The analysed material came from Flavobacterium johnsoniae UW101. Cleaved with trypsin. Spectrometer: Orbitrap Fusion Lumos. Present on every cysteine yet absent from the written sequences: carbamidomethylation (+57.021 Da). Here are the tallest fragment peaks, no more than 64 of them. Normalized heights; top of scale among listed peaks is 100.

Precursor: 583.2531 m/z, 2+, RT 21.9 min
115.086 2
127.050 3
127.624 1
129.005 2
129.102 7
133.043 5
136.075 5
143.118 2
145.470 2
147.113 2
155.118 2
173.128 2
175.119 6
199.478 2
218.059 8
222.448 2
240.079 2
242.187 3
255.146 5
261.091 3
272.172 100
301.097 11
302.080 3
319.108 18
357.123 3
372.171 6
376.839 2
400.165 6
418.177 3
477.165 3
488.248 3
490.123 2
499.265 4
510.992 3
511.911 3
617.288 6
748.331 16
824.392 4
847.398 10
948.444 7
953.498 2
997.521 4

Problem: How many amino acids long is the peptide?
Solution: It contains 10 residues.

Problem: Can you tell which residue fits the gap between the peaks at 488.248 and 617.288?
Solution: The two peaks differ by 129.040; this matches glutamate (E), residue mass 129.043.

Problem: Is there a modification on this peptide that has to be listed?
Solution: Modifications to report: none.

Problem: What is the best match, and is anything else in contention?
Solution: CGTVMETDPR 0.99

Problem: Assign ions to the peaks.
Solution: 133.043 [a1], 175.119 [y1], 218.059 [b2], 255.146 [y2-NH3], 261.091 [internal ME], 272.172 [y2], 301.097 [b3-H2O], 319.108 [b3], 400.165 [b4-H2O], 418.177 [b4], 477.165 [internal METD], 488.248 [y4], 617.288 [y5], 748.331 [y6], 847.398 [y7], 948.444 [y8]